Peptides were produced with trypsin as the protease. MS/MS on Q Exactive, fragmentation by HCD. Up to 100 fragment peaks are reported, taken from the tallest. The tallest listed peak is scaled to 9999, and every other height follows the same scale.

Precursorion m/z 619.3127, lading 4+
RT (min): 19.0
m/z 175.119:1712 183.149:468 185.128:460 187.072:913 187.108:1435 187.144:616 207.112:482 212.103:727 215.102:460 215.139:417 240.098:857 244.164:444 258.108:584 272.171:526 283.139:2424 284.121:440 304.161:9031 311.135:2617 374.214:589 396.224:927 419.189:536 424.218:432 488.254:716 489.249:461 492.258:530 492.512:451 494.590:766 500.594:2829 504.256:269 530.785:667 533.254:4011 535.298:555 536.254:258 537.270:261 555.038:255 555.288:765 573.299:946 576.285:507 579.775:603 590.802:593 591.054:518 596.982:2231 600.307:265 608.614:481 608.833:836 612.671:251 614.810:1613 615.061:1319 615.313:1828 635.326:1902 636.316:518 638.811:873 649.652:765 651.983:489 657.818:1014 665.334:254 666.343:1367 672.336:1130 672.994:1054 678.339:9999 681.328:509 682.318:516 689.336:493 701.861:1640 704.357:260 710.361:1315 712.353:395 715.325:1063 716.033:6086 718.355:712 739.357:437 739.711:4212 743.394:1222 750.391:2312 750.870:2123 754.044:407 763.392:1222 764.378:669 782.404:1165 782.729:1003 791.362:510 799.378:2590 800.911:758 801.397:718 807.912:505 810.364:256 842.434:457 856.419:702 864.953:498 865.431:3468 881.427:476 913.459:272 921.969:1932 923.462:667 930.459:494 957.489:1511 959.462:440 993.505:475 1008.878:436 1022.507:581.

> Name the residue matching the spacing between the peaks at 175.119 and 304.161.
It works out to 129.042, which fits glutamate (E) (residue mass 129.043).

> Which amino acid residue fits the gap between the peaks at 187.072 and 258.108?
A residue mass of 71.037, that of alanine (A), matches the observed gap of 71.036.

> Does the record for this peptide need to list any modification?
The answer is no.

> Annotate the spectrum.
175.119 y1; 304.161 y2; 419.189 y3; 791.362 y7; 573.299 y10^2; 596.982 y15^3; 635.326 y16^3; 678.339 y17^3; 716.033 y18^3; 739.711 y19^3; 555.038 y19^4; 763.392 y20^3; 782.404 y21^3; 187.072 b2; 258.108 b3; 842.434 b15^2; 240.098 b3-18; 311.135 b4-18; 424.218 b5-18; 614.810 p-18^4; 615.061 p-17^4; 185.128 int AI; 615.313 p-17^4+i

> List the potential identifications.
EGAAIEDFKRPDRVVVGTDDER
Confidence: near certain, 99%